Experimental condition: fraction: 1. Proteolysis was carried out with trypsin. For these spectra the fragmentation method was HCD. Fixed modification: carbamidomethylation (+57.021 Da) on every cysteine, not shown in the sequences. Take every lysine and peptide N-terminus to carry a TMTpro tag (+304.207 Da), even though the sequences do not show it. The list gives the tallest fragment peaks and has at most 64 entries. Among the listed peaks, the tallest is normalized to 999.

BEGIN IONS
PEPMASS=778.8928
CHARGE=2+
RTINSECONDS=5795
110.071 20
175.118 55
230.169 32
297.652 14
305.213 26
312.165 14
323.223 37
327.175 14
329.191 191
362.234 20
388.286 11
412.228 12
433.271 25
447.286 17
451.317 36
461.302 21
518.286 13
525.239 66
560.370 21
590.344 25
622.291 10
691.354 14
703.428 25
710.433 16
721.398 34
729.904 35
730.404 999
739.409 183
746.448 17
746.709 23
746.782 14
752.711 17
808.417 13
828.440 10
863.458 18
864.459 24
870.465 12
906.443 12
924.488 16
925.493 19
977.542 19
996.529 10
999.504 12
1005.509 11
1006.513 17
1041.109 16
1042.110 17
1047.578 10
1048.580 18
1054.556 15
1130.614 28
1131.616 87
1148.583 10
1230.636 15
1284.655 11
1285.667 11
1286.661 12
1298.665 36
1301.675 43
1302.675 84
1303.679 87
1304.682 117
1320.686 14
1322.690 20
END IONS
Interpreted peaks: 175.118 -> y1 +R, 329.191 -> y3 +PG, 362.234 -> b1 +G, 461.302 -> b2 +V, 590.344 -> b3 +E, 703.428 -> b4 +I, 863.458 -> b5 +C, 1047.578 -> b7 +IA, 312.165 -> y3-NH3, 412.228 -> y4-H3PO4, 1130.614 -> b8-H3PO4, 729.904 -> precursor-H3PO4++, 305.213 -> tag ion
Putative IDs:
- GVEICIAT[+79.9663]PGR 99%
Molecular formula: C57[13C]7H111N16[15N]2O22PS; Order not fixed by the main ion series: I6-A7, P9-G10